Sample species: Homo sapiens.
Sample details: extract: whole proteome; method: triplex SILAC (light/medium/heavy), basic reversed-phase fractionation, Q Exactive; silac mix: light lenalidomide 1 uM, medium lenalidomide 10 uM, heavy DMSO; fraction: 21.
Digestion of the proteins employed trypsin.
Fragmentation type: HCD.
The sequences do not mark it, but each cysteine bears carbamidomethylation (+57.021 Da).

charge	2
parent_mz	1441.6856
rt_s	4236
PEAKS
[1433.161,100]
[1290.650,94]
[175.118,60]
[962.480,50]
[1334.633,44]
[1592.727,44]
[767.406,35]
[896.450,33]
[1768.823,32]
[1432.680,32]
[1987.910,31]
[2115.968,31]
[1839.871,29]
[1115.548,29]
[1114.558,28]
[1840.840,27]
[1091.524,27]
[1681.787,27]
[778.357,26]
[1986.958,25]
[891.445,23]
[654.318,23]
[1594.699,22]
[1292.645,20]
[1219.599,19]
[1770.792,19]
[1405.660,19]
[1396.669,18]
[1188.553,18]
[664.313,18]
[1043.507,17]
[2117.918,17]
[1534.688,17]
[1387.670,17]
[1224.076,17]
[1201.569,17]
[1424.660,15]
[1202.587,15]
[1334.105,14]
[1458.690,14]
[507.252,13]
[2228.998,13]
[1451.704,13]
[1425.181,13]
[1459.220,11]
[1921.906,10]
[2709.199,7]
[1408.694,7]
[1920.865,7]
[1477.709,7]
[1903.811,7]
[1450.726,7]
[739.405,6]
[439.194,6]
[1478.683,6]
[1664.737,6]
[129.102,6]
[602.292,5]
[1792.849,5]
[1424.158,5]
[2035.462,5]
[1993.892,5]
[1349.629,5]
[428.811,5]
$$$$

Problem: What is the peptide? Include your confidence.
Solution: SKGYAFIEFASFEDAKEALNSCNKR, probability 99%

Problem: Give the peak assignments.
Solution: y1 at 175.12, int GYAF at 439.19, b5 at 507.25, b6 at 654.32, y5 at 664.31, a7 at 739.41, b7 at 767.41, y6 at 778.36, y7 at 891.45, b8 at 896.45, y8 at 962.48, b9 at 1043.51, y9 at 1091.52, b10 at 1114.56, y20^2 at 1188.55, b11 at 1201.57, y10-NH3 at 1202.59, y10 at 1219.60, y21^2 at 1224.08, y11 at 1290.65, y23^2 at 1334.11, y12-H2O at 1387.67, y12 at 1405.66, parent-H2O^2 at 1432.68, parent-NH3^2 at 1433.16, b13 at 1477.71, b14 at 1592.73, y14-NH3 at 1664.74, y14 at 1681.79, y15 at 1768.82, y16 at 1839.87, b17 at 1920.87, y17 at 1986.96, y18 at 2115.97

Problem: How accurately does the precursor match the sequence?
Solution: The deviation from the calculated m/z of 1441.6925 is -4.8 ppm.

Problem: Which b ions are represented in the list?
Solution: b5, b6, b7, b8, b9, b10, b11, b13, b14 and b17.

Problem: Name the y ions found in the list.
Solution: y1, y5, y6, y7, y8, y9, y10, y11, y12, y14, y15, y16, y17, y18, y20, y21 and y23.